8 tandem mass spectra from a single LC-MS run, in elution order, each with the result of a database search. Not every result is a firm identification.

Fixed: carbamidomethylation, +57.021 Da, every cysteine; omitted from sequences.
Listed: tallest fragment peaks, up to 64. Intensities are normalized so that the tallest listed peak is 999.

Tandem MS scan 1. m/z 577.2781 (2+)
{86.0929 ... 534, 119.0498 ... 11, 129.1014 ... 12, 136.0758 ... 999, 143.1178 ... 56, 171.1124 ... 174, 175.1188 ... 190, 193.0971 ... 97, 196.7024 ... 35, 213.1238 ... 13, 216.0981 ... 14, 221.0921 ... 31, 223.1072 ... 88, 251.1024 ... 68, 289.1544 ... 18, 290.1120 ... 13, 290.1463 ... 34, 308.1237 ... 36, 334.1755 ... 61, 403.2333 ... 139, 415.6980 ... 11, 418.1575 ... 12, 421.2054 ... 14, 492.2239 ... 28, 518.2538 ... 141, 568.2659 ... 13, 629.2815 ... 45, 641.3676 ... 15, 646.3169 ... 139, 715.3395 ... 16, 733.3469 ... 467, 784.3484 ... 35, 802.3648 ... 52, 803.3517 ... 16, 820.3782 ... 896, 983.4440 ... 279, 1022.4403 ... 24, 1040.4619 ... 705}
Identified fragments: y1 (175.1188); y2 (290.1463); y3 (403.2333); y4 (518.2538); y5 (646.3169); y6 (733.3469); y7 (820.3782); y8 (983.4440); y8^2 (492.2239); y9 (1040.4619); b2 (171.1124); b3 (334.1755); b4 (421.2054); y5-NH3 (629.2815); y6-H2O (715.3395); y7-H2O (802.3648); y7-NH3 (803.3517); a2 (143.1178); precursor-H2O^2 (568.2659); int(GY-CO) (193.0971); int(SQ) (216.0981); int(GY) (221.0921); int(YS-CO) (223.1072); int(YS) (251.1024); int(GYS-H2O) (290.1120); int(GYS) (308.1237); int(SSQD) (418.1575); imm Y (136.0758)
Sequence: IGYSSQDLDR [99%]
PTMs: none
Elemental formula: C48H76N14O19
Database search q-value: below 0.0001
Protein match: Folylpolyglutamate synthase (SMACR_01578, A0A8S9A3U6)
Residues: 82-91

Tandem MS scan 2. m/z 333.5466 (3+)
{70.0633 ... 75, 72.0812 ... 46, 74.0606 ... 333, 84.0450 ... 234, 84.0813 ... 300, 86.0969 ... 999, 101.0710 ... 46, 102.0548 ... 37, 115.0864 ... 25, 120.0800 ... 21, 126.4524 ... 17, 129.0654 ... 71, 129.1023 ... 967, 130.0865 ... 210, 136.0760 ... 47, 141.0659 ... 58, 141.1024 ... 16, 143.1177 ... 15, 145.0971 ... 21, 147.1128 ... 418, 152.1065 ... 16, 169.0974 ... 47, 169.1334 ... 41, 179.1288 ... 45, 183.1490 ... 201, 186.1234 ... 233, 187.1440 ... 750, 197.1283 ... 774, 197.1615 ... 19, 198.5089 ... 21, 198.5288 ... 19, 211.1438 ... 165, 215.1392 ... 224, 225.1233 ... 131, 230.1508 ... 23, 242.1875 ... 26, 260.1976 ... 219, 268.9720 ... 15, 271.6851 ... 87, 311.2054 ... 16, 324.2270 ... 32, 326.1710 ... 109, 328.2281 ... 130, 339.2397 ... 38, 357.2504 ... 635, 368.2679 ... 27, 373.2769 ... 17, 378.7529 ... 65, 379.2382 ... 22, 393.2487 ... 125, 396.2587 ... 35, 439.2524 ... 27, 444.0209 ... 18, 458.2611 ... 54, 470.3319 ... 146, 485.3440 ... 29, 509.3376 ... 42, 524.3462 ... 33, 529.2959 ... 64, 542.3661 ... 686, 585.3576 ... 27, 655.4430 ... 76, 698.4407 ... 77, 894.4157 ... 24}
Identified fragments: y1 (147.1128); y1^2 (74.0606); y2 (260.1976); y3 (357.2504); y3^2 (179.1288); y4 (485.3440); y5 (542.3661); y5^2 (271.6851); y6 (655.4430); y6^2 (328.2281); y7^2 (378.7529); y1-H2O (129.1023); y1-NH3 (130.0865); y2-H2O (242.1875); y3-H2O (339.2397); b2-H2O (225.1233); b3-H2O (326.1710); b4-H2O (439.2524); a1 (102.0548); a2 (215.1392); int(PI-CO) (183.1490); int(GK) (186.1234); int(PI) (211.1438); int(LGKP) (396.2587); imm P (70.0633); imm E-H2O (84.0450); imm K-NH3 (84.0813); imm L/I (86.0969)
Sequence: ELTLGKPIK [99%]
PTMs: none
Elemental formula: C46H83N11O13
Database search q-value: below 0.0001
Protein match: Probable endonuclease LCL3 (SMACR_05033, A0A8S9A2R0)
Residues: 59-67
Probably co-isolated: ATKLDPILK, charge 3, m/z 333.55; its peaks: y4 (470.3319); b5 (529.2959); y5 (585.3576); y6 (698.4407)

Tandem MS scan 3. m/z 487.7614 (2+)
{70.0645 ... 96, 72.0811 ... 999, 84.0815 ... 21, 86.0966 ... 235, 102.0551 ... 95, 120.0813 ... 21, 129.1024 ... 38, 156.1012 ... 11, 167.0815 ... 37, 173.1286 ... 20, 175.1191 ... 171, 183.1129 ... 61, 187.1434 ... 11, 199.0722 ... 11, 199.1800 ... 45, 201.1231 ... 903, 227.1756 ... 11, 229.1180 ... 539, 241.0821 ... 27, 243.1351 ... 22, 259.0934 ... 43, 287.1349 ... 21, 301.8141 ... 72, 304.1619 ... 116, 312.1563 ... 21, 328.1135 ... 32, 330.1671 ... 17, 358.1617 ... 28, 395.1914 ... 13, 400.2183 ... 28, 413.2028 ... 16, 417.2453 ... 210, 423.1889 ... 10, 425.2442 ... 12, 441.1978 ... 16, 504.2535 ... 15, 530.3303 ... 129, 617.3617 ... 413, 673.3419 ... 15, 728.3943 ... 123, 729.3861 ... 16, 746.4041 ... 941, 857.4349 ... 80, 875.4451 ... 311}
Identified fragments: y1 (175.1191); y2 (304.1619); y3 (417.2453); y4 (530.3303); y5 (617.3617); y6 (746.4041); y7 (875.4451); b2 (229.1180); b3 (358.1617); y2-NH3 (287.1349); y3-NH3 (400.2183); y6-H2O (728.3943); y7-H2O (857.4349); a2 (201.1231); a3 (330.1671); int(LL-CO) (199.1800); int(LL) (227.1756); int(EE-H2O) (241.0821); int(LE) (243.1351); int(EE) (259.0934); imm V (72.0811); imm L/I (86.0966); imm E (102.0551)
Sequence: VEESLLER [99%]
PTMs: none
Elemental formula: C41H71N11O16
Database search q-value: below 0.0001
Protein match: NADH-cytochrome b5 reductase (SMACR_08879, A0A8S9A0G8)
Residues: 2-9

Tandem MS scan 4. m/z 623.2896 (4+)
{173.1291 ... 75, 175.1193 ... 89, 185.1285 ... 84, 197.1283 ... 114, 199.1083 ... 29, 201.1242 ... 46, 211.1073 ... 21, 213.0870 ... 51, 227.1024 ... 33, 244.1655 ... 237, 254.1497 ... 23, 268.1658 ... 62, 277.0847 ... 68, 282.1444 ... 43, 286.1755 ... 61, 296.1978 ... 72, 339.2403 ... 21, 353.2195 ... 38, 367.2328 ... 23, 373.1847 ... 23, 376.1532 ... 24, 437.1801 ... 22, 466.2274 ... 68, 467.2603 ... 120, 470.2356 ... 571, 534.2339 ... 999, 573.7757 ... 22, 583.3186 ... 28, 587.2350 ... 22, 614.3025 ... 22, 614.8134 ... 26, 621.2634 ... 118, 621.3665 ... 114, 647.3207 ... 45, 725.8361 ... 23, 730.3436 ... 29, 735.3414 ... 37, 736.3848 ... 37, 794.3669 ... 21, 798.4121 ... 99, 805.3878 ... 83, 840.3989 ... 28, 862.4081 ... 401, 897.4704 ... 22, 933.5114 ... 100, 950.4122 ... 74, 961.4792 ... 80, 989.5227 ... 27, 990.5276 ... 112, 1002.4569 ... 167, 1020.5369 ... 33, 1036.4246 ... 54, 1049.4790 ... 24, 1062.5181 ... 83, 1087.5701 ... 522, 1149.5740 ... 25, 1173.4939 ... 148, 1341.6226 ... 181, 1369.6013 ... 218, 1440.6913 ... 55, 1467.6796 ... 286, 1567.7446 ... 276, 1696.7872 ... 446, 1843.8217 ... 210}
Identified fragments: y1 (175.1193); y3 (437.1801); y4 (534.2339); y5 (647.3207); y6 (794.3669); b10 (1036.4246); b11 (1173.4939); b13 (1369.6013); b15 (1567.7446); b16 (1696.7872); b17 (1843.8217); y3-CH4SO (373.1847); y4-CH4SO (470.2356); y5-CH4SO (583.3186); b14-H2O^2 (725.8361); b16-NH3^2 (840.3989); a13 (1341.6226); int(PVV) (296.1978); int(VEM[+15.9949]) (376.1532)
Sequence: AGTEGEGRYDHPVVVEM[+15.9949]IPM[+15.9949]DR [90%]
PTMs: oxidation on M17 and oxidation on M20
Elemental formula: C104H164N30O37S2
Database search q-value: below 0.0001
Protein match: Uncharacterized protein (SMACR_09098, A0A8S8ZJB9)
Residues: 74-95
Probably co-isolated: IATVGALSDM[+15.9949]PR, charge 2, m/z 623.82; its peaks: b2 (185.1285); b3 (286.1755); y5 (621.2634); y7 (805.3878); y8 (862.4081); y9 (961.4792); y10 (1062.5181)

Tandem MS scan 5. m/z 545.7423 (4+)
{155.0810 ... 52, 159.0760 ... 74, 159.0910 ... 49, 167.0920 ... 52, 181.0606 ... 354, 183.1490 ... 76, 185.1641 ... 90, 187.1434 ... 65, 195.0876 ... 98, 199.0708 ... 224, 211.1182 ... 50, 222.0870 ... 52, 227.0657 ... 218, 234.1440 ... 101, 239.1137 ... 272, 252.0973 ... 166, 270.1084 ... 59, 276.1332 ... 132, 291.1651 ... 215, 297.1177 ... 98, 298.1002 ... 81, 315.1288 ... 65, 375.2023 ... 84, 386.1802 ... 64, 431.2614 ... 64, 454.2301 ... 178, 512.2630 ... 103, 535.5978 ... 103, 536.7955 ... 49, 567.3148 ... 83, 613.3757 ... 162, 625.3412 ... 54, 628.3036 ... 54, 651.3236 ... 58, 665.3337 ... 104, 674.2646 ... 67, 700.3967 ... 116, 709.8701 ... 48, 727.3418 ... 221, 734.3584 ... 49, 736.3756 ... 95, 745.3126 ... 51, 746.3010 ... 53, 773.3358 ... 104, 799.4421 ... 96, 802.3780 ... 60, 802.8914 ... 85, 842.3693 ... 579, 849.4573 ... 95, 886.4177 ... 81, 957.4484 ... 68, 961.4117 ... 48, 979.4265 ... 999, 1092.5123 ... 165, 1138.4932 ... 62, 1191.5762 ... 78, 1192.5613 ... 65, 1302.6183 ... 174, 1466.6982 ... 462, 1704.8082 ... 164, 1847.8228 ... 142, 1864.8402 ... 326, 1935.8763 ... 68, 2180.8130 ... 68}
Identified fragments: y2 (234.1440); y3 (291.1651); y4 (454.2301); y5 (567.3148); y6 (727.3418); y7 (842.3693); y8 (979.4265); y9 (1092.5123); y10 (1191.5762); y12 (1466.6982); y13^2 (802.3780); y14 (1704.8082); y15 (1864.8402); y16 (1935.8763); y8-H2O (961.4117); y11-NH3 (1302.6183); y15-NH3 (1847.8228); b2-H2O (227.0657); b3-H2O (298.1002); int(TH-CO) (211.1182); int(TH) (239.1137); int(FQ) (276.1332); int(FQV) (375.2023); int(THF) (386.1802); int(HFQV) (512.2630)
Sequence: EDACTHFQVIHDCLYGSK [99%]
PTMs: only the fixed ones
Elemental formula: C93H138N26O31S2
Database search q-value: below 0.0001
Protein match: Histone-lysine N-methyltransferase, H3 lysine-36 specific (SMACR_06682, A0A8S8ZFR8)
Residues: 102-119

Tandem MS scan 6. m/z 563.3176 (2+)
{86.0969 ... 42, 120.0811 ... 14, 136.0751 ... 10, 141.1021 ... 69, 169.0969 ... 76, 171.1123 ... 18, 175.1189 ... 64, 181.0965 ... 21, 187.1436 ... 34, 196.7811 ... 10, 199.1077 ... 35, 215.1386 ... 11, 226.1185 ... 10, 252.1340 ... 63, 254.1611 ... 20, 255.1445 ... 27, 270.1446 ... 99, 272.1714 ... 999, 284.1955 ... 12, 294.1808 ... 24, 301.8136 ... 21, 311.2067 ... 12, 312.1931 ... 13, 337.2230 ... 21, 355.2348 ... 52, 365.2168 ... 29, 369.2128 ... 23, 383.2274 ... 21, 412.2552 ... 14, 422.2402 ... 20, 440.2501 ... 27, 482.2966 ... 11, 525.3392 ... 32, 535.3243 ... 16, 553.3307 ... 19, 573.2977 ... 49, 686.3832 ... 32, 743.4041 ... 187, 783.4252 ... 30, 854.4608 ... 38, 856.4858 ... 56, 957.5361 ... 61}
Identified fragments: y1 (175.1189); y2 (272.1714); b2 (254.1611); b7 (854.4608); y2-NH3 (255.1445); imm Y (136.0751)
Sequence: RPSYPRPPR [45%]

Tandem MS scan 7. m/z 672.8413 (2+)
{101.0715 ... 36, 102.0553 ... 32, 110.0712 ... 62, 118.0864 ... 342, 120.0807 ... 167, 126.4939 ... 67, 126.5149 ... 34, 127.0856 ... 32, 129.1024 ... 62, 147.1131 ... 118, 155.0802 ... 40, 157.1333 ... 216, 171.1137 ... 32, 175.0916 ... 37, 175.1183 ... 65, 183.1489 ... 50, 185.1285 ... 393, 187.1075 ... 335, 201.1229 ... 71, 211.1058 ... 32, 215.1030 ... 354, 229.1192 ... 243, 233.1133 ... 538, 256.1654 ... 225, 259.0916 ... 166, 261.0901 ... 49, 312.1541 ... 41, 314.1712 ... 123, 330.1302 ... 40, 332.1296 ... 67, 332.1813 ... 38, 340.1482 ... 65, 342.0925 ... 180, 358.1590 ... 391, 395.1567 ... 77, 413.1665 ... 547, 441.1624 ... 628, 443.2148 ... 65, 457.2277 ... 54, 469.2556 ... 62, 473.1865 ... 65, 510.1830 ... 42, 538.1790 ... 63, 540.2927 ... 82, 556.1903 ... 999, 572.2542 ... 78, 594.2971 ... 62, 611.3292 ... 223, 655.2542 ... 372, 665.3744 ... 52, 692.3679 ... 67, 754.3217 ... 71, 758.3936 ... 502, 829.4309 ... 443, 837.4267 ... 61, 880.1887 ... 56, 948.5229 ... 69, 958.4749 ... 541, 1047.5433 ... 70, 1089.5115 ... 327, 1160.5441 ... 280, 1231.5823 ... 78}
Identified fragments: y1 (175.1183); y3 (469.2556); y4 (540.2927); y5 (611.3292); y6 (758.3936); y7 (829.4309); y8 (958.4749); y9 (1089.5115); y10 (1160.5441); y11 (1231.5823); b2 (185.1285); b3 (256.1654); y5-NH3 (594.2971); a2 (157.1333); imm E (102.0553); imm F (120.0807)
Sequence: LAAMEAFAAFFR [99%]
PTMs: none
Elemental formula: C64H93N15O15S
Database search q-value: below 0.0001
Protein match: Importin N-terminal domain-containing protein (SMACR_03526, A0A8S9A677)
Residues: 198-209

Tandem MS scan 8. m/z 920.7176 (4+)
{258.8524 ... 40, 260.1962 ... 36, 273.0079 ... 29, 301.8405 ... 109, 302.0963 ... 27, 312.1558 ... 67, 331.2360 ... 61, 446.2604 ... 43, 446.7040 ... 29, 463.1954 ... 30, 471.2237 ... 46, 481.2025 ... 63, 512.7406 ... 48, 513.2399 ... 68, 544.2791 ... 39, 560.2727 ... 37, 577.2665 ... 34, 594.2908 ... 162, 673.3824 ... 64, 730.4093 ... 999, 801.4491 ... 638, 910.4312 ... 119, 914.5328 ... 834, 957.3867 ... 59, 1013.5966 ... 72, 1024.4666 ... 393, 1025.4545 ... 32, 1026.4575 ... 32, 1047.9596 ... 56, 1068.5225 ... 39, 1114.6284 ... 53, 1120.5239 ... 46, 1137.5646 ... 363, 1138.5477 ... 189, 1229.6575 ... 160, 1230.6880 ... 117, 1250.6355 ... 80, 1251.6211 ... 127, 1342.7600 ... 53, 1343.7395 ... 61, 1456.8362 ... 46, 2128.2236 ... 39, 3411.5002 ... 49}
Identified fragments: y2 (260.1962); y3 (331.2360); y4 (446.2604); y6 (673.3824); y7 (730.4093); y8 (801.4491); y9 (914.5328); y10 (1013.5966); y11 (1114.6284); y12 (1229.6575); y13 (1342.7600); b4 (481.2025); b5 (594.2908); b8 (910.4312); b9 (1024.4666); b9^2 (512.7406); b10 (1137.5646); b11 (1250.6355); b4-H2O (463.1954); b8-H2O^2 (446.7040); b10-NH3 (1120.5239); b10-H2O^2 (560.2727); b20-NH3^2 (1047.9596); int(DEG) (302.0963)
Sequence: EDHVISTQNLLGTDEGDADTLLLDTVLAGNIDALK [99%]
PTMs: none
Elemental formula: C157H259N41O60
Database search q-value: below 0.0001
Protein match: Ankyrin repeat protein nuc-2 (SMACR_06722, A0A8S8ZSB0)
Residues: 209-243

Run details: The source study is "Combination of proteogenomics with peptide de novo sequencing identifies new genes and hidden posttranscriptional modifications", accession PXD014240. The sample was sourced from Sordaria macrospora. Recorded for this sample: strain: R19027 (wild type); genotype: wild type; genome: PRJNA391581; material: mycelium; time: 7 days; medium: BMM liquid medium; method: trypsin digestion, pH 8. Proteins were subjected to digestion with trypsin.